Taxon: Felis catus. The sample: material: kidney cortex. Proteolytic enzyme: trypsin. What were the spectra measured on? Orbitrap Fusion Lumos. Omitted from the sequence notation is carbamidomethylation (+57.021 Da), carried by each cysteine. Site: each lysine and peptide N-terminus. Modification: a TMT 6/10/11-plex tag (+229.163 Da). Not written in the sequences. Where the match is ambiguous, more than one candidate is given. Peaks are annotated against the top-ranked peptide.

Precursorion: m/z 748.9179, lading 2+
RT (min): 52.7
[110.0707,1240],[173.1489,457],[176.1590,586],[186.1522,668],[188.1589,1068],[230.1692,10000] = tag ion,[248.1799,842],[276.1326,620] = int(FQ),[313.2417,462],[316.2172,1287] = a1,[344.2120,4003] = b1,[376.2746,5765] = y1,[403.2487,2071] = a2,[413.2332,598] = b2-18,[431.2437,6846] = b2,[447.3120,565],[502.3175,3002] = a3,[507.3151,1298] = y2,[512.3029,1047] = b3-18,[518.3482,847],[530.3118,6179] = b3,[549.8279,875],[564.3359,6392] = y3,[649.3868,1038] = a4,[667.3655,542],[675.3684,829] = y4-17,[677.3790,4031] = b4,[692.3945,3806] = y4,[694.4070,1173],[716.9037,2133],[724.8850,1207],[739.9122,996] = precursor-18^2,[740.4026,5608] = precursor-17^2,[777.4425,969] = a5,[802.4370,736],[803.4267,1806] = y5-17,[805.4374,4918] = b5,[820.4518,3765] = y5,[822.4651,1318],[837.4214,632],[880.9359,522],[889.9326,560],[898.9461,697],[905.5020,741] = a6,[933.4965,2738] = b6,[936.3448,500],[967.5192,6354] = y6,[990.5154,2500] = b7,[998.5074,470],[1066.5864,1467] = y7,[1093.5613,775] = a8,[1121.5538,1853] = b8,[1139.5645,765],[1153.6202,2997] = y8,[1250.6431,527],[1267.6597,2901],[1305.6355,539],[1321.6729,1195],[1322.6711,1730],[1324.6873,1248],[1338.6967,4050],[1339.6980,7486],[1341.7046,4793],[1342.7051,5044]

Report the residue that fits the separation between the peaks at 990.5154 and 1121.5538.
The residue mass of methionine (M) is 131.0405, which matches the gap of 131.0384.

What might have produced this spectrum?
{"NSVFQQGMK": "near certain, 99%"}

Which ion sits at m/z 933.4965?
The signal at m/z 933.4965 corresponds to b6, namely the first 6 residues (NSVFQQ), charge 1+.